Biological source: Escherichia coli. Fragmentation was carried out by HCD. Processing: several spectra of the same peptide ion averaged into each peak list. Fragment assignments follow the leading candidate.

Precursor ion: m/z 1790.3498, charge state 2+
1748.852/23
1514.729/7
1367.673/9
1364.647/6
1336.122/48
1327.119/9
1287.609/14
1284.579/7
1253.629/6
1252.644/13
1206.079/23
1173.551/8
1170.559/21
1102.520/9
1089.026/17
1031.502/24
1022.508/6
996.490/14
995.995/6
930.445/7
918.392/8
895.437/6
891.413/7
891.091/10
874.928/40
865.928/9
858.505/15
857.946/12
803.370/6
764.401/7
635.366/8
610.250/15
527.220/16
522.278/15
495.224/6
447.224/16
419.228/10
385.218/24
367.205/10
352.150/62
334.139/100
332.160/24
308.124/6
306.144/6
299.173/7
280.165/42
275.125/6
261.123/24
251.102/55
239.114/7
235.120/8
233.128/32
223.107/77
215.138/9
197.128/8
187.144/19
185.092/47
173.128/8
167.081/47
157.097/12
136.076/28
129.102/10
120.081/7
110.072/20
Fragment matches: y3 +HTK at 385.218 | y4 +H at 522.278 | y5 +I at 635.366 | y6 +E at 764.401 | y7 +M at 895.437 | y8 +T at 996.490 | y10 +KQ at 1252.644 | y11 +D at 1367.673 | y12 +F at 1514.729 | y14 +PH at 1748.852 | y16(2+) +LE at 995.995 | y17(2+) +A at 1031.502 | y18(2+) +D at 1089.026 | y19(2+) +Y at 1170.559 | y20(2+) +A at 1206.079 | y21(2+) +Y at 1287.609 | y22(2+) +P at 1336.122 | y1-H2O at 129.102 | y3-H2O at 367.205 | y15-H2O(2+) at 930.445 | y17-H2O(2+) at 1022.508 | y22-H2O(2+) at 1327.119 | b3-CH4SO at 334.139 | b8-H2O at 891.413 | internal-PYA at 332.160 | internal-SYT at 352.150 | internal-PYAY at 495.224 | internal-PYAYD at 610.250 | H immonium at 110.072 | F immonium at 120.081 | Y immonium at 136.076 | y10 M+1 at 1253.629
Matches:
* M[Oxidation]SYTLPSLPYAYDALEPHFDKQTMEIHHTK 98%
Mods: oxidation on M1; Matched intensity: 50%; Backbone bonds with an ion: 17 of 29; Taxon: Escherichia coli